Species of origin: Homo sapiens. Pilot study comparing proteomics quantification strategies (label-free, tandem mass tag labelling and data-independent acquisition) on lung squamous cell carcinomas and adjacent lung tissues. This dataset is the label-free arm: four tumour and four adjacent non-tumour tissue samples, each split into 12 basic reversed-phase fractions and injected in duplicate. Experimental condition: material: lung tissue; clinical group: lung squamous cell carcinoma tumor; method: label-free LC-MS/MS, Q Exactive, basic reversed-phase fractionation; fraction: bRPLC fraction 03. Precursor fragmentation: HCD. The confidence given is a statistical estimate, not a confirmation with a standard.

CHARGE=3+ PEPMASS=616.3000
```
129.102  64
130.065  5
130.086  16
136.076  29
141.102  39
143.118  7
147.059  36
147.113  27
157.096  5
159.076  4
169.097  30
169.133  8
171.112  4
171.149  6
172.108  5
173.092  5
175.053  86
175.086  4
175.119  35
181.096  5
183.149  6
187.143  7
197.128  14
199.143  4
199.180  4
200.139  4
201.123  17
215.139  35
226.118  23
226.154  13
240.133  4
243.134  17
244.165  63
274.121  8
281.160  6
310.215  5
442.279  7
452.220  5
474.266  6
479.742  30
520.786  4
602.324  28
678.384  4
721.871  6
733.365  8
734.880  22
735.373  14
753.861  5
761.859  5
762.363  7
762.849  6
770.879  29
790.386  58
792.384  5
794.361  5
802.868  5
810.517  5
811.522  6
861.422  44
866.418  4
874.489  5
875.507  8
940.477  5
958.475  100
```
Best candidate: (ac)-LSMERMVPAGMGAGLER (confidence 90%)
Modified residues: acetylation on the N-terminus
Formula: C76H131N23O24S3
Calculated monoisotopic mass: 1845.8899 Da
Explained intensity: 35%
Cleavages seen: 8 of 16
Protein's organism: Homo sapiens
Precursor neutral mass: 1845.878 Da
Order taken from the database: L1-S2, M3-V7, G12-A13, G14-E16
Annotation:
y1 175.119
a2 215.139
int(PAG) 226.118
b2 243.134
y4 474.266
y10^2 479.742
y6 602.324
y7 733.365
y8 790.386
y9 861.422
y10 958.475